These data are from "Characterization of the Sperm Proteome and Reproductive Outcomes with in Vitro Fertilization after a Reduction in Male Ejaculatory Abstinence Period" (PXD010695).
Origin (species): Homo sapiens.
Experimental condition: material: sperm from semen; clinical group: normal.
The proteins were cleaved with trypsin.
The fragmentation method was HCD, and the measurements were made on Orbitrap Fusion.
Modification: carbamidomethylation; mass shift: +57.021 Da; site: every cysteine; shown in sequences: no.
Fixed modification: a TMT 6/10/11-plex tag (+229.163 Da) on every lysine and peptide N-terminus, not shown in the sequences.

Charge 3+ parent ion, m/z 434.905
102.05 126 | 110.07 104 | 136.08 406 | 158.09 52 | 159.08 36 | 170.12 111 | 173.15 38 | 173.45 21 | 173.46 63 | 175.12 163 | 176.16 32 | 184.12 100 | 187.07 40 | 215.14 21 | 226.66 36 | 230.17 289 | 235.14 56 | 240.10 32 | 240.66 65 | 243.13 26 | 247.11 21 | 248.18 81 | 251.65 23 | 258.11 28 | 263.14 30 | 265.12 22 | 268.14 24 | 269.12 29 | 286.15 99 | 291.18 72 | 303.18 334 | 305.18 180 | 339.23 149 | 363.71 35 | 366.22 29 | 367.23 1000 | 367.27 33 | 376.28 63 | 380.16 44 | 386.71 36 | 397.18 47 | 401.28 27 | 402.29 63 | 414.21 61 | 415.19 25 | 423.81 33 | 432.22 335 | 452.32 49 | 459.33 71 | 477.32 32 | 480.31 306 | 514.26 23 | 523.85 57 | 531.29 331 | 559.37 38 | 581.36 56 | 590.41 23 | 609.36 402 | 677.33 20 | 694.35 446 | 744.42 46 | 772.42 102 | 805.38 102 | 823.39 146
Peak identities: y1 175.12 | y2 303.18 | y3 432.22 | y4 531.29 | y5 694.35 | y6 823.39 | b1 367.23 | b1^2+ 184.12 | b2 480.31 | b2^2+ 240.66 | b3 609.36 | b3^2+ 305.18 | b4 772.42 | b4^2+ 386.71 | y1-17 158.09 | y2-17 286.15 | y3-18 414.21 | y3-17 415.19 | y4-17 514.26 | y5-17 677.33 | y6-18 805.38 | a1 339.23 | a2 452.32 | a3 581.36 | a4 744.42 | internal LE-28 215.14 | internal YV-28 235.14 | internal EQ-18 240.10 | internal LE 243.13 | internal EQ 258.11 | internal YV 263.14 | imm. E 102.05 | imm. H 110.07 | imm. Y 136.08 | tag ion 230.17
ID: HLEYVEQR - 99%
PTMs: only the fixed ones
Formula: C55[13C]4H92N15[15N]O17
Intensity explained: 82%
Cleavages seen: 7 of 7
Protein: Dynein axonemal intermediate chain 3 (DNAI3, Q8IWG1)
Location: 817-824
Species: Homo sapiens
Neutral mass: 1301.693 Da
Order not shown by the fragments: none